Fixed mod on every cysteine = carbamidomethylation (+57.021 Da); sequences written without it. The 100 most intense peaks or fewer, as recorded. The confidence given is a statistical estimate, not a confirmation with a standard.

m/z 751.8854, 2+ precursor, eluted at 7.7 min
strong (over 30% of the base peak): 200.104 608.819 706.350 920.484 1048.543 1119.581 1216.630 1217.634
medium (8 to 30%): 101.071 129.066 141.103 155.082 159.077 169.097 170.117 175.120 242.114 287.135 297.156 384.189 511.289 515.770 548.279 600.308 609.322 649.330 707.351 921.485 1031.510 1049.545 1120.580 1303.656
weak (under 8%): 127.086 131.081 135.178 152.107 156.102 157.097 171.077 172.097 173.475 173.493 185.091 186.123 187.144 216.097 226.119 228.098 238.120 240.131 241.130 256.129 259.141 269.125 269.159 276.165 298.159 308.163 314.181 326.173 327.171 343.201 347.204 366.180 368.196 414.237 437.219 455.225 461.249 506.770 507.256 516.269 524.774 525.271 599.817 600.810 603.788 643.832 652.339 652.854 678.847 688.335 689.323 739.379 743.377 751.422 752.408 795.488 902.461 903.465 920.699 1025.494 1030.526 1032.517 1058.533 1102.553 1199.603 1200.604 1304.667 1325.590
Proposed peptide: GAASPAQK[hydroxyisobutyryl]GTSNATR (fairly confident, 90%)
Molecular formula: C60H103N21O24
Explained intensity: 87%
Precursor neutral mass: 1501.756 Da
Residues the ladder does not order: G1-A2
Interpreted peaks:
1216.630 y11+
706.350 y7+
920.484 y8+
1217.634 y11+ iso1
608.819 y11++
1048.543 y9+
1119.581 y10+
200.104 b3+
609.322 y11++ iso1
297.156 internal-PAQ
707.351 y7+ iso1
921.485 y8+ iso1
129.066 b2+
515.770 y9-H2O++
1049.545 y9+ iso1
1120.580 y10+ iso1
600.308 y11-NH3++
649.330 y6+
1031.510 y9-NH3+
548.279 y5+
287.135 b4+
159.077 internal-AS
169.097 internal-PA
101.071 a2+
175.120 y1+
141.103 internal-PA-CO
1303.656 y12+
511.289 internal-PAQK[hydroxyisobutyryl]
384.189 b5+
269.125 b4-H2O+
524.774 y9++
1102.553 y10-NH3+
1304.667 y12+ iso1
461.249 y4+
259.141 y2-NH3+
600.810 y11-NH3++ iso1
256.129 internal-ASP
599.817 y11-H2O++
1199.603 y11-NH3+
131.081 internal-AS-CO
516.269 y9-H2O++ iso1
1032.517 y9-NH3+ iso1
689.323 y7-NH3+
347.204 y3+
902.461 y8-H2O+
276.165 y2+
185.091 internal-SP
652.339 y12++
688.335 y7-H2O+
1030.526 y9-H2O+
455.225 b6+
437.219 b6-H2O+
366.180 b5-H2O+
643.832 y12-NH3++
343.201 internal-QK[hydroxyisobutyryl]
414.237 internal-AQK[hydroxyisobutyryl]
903.465 y8-H2O+ iso1
238.120 internal-ASP-H2O
1200.604 y11-NH3+ iso1
743.377 prec-NH3++
298.159 internal-PAQ iso1
1025.494 b11-NH3+
678.847 y13-H2O++
525.271 y9++ iso1
157.097 internal-SP-CO

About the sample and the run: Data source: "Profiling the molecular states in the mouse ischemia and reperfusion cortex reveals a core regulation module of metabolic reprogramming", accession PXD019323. The specimen is from Mus musculus. The peptides result from digestion with trypsin. Precursors were fragmented using HCD; instrument: Q Exactive Plus.